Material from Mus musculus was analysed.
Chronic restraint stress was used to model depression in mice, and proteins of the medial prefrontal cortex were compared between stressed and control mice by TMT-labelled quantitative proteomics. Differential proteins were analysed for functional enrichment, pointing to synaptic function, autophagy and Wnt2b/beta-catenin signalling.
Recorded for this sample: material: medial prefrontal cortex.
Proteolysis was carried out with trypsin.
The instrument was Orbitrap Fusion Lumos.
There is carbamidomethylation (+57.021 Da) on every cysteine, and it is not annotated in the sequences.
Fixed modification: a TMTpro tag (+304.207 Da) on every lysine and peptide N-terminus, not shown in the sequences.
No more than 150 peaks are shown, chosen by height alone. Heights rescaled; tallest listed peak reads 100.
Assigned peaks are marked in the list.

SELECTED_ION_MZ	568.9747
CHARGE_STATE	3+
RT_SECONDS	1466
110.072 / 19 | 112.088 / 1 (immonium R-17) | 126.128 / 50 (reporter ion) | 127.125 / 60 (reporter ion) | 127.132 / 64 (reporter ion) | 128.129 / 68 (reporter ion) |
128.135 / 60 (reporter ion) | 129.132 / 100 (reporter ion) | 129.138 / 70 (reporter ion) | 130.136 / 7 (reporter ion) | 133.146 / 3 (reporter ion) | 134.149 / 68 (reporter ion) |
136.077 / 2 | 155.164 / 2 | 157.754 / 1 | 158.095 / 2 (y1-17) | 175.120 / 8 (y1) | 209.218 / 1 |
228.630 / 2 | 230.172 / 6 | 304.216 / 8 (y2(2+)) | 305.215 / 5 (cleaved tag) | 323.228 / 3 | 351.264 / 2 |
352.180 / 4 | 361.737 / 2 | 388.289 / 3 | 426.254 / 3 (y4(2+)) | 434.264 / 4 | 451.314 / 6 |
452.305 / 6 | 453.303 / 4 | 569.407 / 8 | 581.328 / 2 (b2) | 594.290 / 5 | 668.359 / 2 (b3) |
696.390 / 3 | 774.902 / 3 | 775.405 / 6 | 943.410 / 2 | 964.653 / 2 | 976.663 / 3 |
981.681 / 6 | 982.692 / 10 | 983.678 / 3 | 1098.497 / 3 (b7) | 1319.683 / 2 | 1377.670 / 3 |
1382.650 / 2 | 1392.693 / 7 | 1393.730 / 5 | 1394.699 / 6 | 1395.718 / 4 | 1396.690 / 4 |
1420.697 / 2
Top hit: FESADEDKR
Conf.: very high, 98%
Modifications: only the fixed ones | Chemical formula: C61[13C]14H119N15[15N]4O25 | Monoisotopic mass: 1703.8976 Da | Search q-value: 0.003 | Protein's organism: Mus musculus | Measured neutral mass: 1703.902 Da